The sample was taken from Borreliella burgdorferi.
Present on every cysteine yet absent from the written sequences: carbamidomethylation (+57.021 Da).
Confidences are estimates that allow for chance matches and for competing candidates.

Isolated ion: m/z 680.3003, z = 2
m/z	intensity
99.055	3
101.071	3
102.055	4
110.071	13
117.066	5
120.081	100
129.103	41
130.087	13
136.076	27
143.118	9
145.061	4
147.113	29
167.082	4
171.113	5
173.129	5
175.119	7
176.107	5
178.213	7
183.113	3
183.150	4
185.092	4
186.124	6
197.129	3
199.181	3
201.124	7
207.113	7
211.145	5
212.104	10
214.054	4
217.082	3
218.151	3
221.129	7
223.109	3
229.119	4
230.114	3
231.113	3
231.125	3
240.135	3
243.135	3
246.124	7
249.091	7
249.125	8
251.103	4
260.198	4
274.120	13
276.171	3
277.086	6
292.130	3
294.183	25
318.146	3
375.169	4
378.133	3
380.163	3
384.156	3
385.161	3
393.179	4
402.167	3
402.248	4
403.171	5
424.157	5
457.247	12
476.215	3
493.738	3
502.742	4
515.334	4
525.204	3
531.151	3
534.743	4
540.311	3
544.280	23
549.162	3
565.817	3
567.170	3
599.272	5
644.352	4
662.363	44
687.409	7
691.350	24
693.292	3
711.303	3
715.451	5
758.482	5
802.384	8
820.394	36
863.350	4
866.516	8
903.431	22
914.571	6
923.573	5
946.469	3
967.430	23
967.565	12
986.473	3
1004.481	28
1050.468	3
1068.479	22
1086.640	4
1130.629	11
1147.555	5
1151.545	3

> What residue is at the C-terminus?
K, lysine.

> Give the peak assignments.
- y1 +K, 147.113
- y2 +F, 294.183
- y3 +Y, 457.247
- y4 +S, 544.280
- y5 +F, 691.350
- y6 +E, 820.394
- y7 +M[Oxidation], 967.430
- y8 +T, 1068.479
- y8(2+), 534.743
- b2 +GS, 145.061
- b3 +F, 292.130
- b4 +T, 393.179
- y1-H2O, 129.103
- y1-NH3, 130.087
- y2-H2O, 276.171
- y6-H2O, 802.384
- y7-CH4SO, 903.431
- y8-CH4SO, 1004.481
- y8-H2O, 1050.468
- y8-CH4SO(2+), 502.742
- y9-CH4SO, 1151.545
- y9-H2O(2+), 599.272
- b3-H2O, 274.120
- b4-H2O, 375.169
- b5-CH4SO, 476.215
- a2, 117.066
- internal-FT-CO, 221.129
- internal-SY-CO, 223.109
- internal-FT-H2O, 231.113
- internal-TM[Oxidation], 249.091
- internal-FT, 249.125
- internal-SY, 251.103
- internal-M[Oxidation]E, 277.086
- internal-TM[Oxidation]E, 378.133
- internal-M[Oxidation]EF, 424.157
- internal-FTM[Oxidation]E, 525.204
- imm. E, 102.055
- imm. F, 120.081
- imm. Y, 136.076

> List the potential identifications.
GSFTM[Oxidation]EFSYFK (99%)

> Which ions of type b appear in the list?
b2, b3 and b4.

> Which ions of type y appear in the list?
y1, y2, y3, y4, y5, y6, y7 and y8.

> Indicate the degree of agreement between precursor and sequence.
The computed m/z is 680.2999; the error is therefore +0.6 ppm.

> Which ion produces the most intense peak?
Ion imm. F is the peak at m/z 120.081: the immonium ion of phenylalanine.